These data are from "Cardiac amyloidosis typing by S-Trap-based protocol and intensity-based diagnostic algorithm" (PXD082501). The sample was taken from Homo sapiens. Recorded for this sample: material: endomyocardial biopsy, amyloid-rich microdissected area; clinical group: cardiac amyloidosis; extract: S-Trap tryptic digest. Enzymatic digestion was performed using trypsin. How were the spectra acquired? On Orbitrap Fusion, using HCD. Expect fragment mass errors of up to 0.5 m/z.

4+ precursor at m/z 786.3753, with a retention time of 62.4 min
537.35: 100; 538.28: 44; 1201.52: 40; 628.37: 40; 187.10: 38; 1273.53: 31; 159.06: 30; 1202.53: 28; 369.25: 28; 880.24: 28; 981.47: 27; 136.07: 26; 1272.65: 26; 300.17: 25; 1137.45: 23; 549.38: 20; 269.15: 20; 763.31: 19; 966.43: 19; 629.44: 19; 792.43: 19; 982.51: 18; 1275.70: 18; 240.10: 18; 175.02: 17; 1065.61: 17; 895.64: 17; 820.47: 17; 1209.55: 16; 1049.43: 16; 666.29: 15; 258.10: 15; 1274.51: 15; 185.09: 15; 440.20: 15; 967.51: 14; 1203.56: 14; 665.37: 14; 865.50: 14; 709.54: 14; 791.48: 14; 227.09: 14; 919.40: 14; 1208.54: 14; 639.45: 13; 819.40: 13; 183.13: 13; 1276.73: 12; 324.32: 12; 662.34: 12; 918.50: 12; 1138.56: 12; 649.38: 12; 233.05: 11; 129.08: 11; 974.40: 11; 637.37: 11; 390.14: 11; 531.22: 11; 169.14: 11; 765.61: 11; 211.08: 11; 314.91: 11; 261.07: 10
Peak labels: y1 +R = 175.02 | y3 +PP = 369.25 | y3++ = 185.09 | y4 +A = 440.20 | y5 +P = 537.35 | y5++ = 269.15 | y6 +Q = 665.37 | y9 +ATE = 966.43 | y10 +V = 1065.61 | y12 +PI = 1275.70 | b2 +VS = 187.10 | b3 +A = 258.10 | b7 = 763.31 | b8 +G = 820.47 | b9 +V = 919.40 | b2-H2O = 169.14 | b3-H2O = 240.10 | a2 = 159.06 | imm(Y) = 136.07 | y5 isotope = 538.28 | y9 isotope = 967.51 | y12 isotope = 1276.73
Candidate: VSAVNEYGVGEPYEM(+15.99)PEPIVATEQPAPPR
Probability: 0.55
Alternatives: VSAVNEYGVGEP(+15.99)YEMPEPIVATEQPAPPR (prob. 0.15); VSAVNEYGVGEPYEMP(+15.99)EPIVATEQPAPPR (prob. 0.15)
Protein's organism: Homo sapiens; Observed mass: 3141.472 Da